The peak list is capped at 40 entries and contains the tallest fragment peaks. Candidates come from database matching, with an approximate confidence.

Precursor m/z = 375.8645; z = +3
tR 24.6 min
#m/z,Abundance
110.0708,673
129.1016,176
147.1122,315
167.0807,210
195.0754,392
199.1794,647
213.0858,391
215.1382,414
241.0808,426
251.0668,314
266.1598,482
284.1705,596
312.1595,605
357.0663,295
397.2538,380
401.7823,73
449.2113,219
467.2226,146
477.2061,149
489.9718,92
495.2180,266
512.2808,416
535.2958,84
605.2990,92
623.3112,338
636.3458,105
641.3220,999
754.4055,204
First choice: EEIIEDLHK
Confidence in the match: secure
Modifications: none
Chemical formula: C49H80N12O18
Monoisotopic mass: 1124.5714 Da
Intensity explained: 62%
From protein: Isocitrate dehydrogenase [NADP] (MSMEG_1654, A0QSZ3)
Precursor neutral mass: 1124.572 Da
Residues whose order the peaks leave open: E1-I3
Interpreted peaks: imm. H at 110.0708; y1-H2O+ at 129.1016; y1+ at 147.1122; b2-H2O+ at 241.0808; y2-H2O+ at 266.1598; y2+ at 284.1705; y5-H2O++ at 312.1595; y3+ at 397.2538; int. EDLH at 495.2180; y4+ at 512.2808; y5-H2O+ at 623.3112; y5+ at 641.3220; y6+ at 754.4055

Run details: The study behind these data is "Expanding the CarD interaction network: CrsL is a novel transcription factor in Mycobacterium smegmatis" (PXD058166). Sample source (organism): Mycolicibacterium smegmatis. Recorded for this sample: material: cells; genotype: wild type (untagged); time: stationary phase (24 h); medium: Middlebrook 7H9 with 0.2% glycerol and 0.05% Tween 80; extract: anti-FLAG immunoprecipitation eluate. The digest was prepared with trypsin. Which instrument and fragmentation? Orbitrap Fusion Lumos and HCD.